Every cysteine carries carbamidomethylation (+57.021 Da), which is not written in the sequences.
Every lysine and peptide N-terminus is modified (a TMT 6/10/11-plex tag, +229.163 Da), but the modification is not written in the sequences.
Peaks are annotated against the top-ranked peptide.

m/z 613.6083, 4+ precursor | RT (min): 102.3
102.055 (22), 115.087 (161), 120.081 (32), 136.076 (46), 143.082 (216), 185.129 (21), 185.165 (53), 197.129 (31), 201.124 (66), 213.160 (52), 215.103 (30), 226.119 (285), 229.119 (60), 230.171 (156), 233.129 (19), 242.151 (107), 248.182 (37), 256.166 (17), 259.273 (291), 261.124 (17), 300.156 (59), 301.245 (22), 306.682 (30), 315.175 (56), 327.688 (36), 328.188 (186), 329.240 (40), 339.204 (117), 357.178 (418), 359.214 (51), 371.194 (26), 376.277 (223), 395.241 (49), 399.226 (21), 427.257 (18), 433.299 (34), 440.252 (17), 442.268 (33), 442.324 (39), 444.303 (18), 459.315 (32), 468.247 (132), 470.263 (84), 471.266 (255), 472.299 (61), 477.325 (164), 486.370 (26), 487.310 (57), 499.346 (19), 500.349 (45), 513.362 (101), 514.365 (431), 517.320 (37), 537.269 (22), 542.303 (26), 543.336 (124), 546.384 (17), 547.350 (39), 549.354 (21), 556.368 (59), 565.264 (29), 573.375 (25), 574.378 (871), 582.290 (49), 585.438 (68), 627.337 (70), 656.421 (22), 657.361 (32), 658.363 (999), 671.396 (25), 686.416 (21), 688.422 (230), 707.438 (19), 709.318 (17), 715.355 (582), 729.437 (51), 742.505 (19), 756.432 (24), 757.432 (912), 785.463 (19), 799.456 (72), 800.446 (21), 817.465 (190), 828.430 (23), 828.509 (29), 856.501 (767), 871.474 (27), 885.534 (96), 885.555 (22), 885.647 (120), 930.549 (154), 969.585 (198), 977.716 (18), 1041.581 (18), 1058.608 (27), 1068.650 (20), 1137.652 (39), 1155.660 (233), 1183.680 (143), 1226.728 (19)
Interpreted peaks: 376.277 -> y1, 477.325 -> y2, 574.378 -> y3, 688.422 -> y4, 817.465 -> y5, 930.549 -> y6, 1058.608 -> y7, 1155.660 -> y8, 359.214 -> b1, 472.299 -> b2, 543.336 -> b3, 658.363 -> b4, 757.432 -> b5, 856.501 -> b6, 969.585 -> b7, 1068.650 -> b8, 1183.680 -> b9, 459.315 -> y2-18, 556.368 -> y3-18, 671.396 -> y4-17, 799.456 -> y5-18, 800.446 -> y5-17, 1041.581 -> y7-17, 1137.652 -> y8-18, 444.303 -> a2, 729.437 -> a5, 828.509 -> a6, 185.129 -> internal LA, 185.165 -> internal VL-28, 201.124 -> internal DI-28, 213.160 -> internal VL, 215.103 -> internal DV, 226.119 -> internal PQ, 229.119 -> internal DI, 242.151 -> internal QL, 300.156 -> internal LAD, 328.188 -> internal LVD, 339.204 -> internal IPQ, 357.178 -> internal LEN, 371.194 -> internal QLE, 399.226 -> internal LADV, 427.257 -> internal DVVL, 468.247 -> internal PQLE, 582.290 -> internal PQLEN, 102.055 -> Imm-E, 230.171 -> tag ion
Top candidate: ELADVVLVDIPQLENPTK (firm, 99%)
Modified residues: only the fixed ones
Chemical formula: C105[13C]8H189N23[15N]2O34
Intensity explained: 67%
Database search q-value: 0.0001
Source protein: Malate dehydrogenase (mdh, P49814)
Precursor neutral mass: 2450.404 Da

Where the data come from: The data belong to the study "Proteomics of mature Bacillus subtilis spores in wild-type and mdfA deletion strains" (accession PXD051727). This one is from Bacillus subtilis PY79. Conditions of this sample: strain: PY79; material: mature spores; extract: high pH reversed-phase peptide fraction; fraction: 4. Peptides were produced with trypsin as the protease. Data acquired on Orbitrap Fusion.